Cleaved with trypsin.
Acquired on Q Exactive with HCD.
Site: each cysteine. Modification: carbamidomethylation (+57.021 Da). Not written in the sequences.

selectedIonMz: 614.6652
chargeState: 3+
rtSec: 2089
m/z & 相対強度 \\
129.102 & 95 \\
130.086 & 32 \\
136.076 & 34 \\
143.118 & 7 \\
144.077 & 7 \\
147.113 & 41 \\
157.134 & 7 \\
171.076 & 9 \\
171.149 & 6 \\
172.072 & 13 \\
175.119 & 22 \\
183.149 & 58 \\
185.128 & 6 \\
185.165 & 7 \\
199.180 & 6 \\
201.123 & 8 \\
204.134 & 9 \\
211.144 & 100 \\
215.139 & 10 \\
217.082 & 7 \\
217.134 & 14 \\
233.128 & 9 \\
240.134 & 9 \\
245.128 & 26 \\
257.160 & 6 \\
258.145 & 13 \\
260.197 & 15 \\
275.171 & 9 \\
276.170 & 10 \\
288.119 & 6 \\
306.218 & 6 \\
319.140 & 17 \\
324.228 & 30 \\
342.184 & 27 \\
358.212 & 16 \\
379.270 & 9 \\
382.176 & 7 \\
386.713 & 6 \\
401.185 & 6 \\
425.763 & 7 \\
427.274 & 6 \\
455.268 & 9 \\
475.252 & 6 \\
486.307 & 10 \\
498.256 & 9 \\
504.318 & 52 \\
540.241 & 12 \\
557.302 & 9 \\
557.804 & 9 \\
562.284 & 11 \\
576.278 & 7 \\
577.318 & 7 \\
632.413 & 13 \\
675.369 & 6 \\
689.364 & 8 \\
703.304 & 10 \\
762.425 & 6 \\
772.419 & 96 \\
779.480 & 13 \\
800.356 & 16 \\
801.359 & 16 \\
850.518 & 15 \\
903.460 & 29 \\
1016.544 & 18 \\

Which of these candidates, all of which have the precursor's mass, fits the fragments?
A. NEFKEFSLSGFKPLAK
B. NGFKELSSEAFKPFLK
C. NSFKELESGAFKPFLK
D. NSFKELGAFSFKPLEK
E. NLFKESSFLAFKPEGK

Result: B, NGFKELSSEAFKPFLK. Matched b and y fragment ions: 1 for A, 14 for B, 8 for C, 1 for D and 2 for E.

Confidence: high, 99%
Fragment ions:
- 129.102: y1-H2O
- 130.086: y1-NH3
- 144.077: a2
- 147.113: y1
- 172.072: b2
- 204.134: y3^2
- 260.197: y2
- 288.119: internal SEA
- 319.140: b3
- 358.212: internal PFL
- 425.763: y7^2
- 486.307: y4-H2O
- 504.318: y4
- 576.278: b5
- 577.318: y10^2
- 632.413: y5
- 689.364: b6
- 762.425: y13^2
- 779.480: y6
- 850.518: y7